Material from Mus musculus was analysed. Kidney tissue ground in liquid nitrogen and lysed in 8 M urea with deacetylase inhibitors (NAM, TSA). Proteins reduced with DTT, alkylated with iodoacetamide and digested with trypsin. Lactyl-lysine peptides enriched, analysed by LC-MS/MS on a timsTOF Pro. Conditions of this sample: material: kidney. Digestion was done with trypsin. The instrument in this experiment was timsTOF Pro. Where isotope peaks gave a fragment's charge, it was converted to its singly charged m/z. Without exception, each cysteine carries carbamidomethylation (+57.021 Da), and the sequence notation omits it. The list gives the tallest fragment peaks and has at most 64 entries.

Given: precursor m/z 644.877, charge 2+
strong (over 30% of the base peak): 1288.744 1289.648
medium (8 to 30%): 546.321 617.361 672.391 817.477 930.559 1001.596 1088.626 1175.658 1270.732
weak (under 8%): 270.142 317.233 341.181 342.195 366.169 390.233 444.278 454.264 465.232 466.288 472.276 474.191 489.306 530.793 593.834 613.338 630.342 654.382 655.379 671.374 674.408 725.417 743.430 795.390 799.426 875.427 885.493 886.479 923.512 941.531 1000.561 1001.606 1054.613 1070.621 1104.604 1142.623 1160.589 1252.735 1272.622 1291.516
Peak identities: 390.233: y4+, 489.306: y5+, 546.321: y6+, 617.361: y7+, 817.477: y8+, 930.559: y9+, 1001.596: y10+, 1088.626: y11+, 1175.658: y12+, 472.276: b5+, 672.391: b6+, 743.430: b7+, 1000.561: b10+, 1070.621: y11-H2O+, 270.142: b3-H2O+, 341.181: b4-H2O+, 454.264: b5-H2O+, 654.382: b6-H2O+, 725.417: b7-H2O+, 444.278: a5+, 1288.744: p+
Interpretation: LSSALK[Lactyl]AGVTAAK [90%]
Modified residues: lactylation on K6
Monoisotopic mass: 1287.7398 Da
Matched intensity: 73%
Cleavages seen: 10 of 12
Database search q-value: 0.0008
From protein: Carnitine O-palmitoyltransferase 2, mitochondrial (Cpt2, P52825)
Neutral mass: 1287.739 Da